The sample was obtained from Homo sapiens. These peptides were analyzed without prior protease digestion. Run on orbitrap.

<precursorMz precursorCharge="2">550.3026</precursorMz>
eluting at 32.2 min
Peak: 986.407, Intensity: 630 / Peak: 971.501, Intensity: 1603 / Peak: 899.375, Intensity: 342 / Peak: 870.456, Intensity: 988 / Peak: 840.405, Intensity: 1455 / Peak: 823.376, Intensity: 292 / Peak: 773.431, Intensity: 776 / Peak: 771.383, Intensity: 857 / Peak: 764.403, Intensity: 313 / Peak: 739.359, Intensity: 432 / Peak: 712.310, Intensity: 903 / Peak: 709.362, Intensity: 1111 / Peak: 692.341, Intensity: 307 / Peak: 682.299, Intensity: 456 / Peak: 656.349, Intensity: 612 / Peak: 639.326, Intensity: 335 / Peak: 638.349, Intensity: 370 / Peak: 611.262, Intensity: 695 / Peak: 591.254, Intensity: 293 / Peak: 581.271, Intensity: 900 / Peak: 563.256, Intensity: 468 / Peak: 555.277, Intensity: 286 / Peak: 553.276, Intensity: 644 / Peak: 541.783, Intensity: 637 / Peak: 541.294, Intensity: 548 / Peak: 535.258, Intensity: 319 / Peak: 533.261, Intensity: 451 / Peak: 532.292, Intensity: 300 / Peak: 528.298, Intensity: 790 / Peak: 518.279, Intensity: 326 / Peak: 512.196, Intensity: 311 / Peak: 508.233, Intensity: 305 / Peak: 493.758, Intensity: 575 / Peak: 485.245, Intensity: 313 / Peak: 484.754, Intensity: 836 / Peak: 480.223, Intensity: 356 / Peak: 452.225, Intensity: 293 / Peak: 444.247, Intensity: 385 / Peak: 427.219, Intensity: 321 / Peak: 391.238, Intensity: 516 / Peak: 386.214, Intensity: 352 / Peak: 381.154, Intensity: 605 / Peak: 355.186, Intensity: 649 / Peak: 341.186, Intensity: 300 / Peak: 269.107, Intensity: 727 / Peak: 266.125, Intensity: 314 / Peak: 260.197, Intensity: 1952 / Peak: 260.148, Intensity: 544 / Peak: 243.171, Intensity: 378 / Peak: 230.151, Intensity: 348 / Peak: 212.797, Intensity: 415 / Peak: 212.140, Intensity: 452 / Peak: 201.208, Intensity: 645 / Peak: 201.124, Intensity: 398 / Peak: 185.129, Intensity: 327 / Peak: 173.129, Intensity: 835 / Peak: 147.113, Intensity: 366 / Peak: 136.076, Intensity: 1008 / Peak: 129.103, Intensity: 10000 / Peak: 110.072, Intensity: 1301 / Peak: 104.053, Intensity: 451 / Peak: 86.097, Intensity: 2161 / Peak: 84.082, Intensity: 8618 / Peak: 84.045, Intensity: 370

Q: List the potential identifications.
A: KTVDQHMKL (high)

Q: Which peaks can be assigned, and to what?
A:
| m/z | ion |
|---|---|
| 84.082 | immonium K-NH3 |
| 86.097 | immonium L/I |
| 260.197 | y2 |
| 971.501 | y8 |
| 840.405 | b7 |
| 110.072 | immonium H |
| 709.362 | b6 |
| 870.456 | y7 |
| 771.383 | y6 |
| 484.754 | b8 2+ |
| 528.298 | y4 |
| 355.186 | b6 2+ |
| 541.783 | p-NH3 2+ |
| 381.154 | internal-DQH |
| 541.294 | p-H2O 2+ |
| 391.238 | y3 |
| 212.140 | b2-H2O |
| 104.053 | immonium M |
| 444.247 | b4 |
| 243.171 | y2-NH3 |
| 84.045 | immonium Q-NH3 |
| 480.223 | internal-VDQH |
| 230.151 | b2 |
| 639.326 | y5-NH3 |
| 427.219 | b4-NH3 |
| 512.196 | internal-DQHM |
| 692.341 | b6-NH3 |
| 823.376 | b7-NH3 |
| 555.277 | b5-NH3 |

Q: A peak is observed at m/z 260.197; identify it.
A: Assignment for m/z 260.197: y2, i.e. the last 2 residues (KL), charge 1+.

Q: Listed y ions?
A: y2, y3, y4, y6, y7 and y8.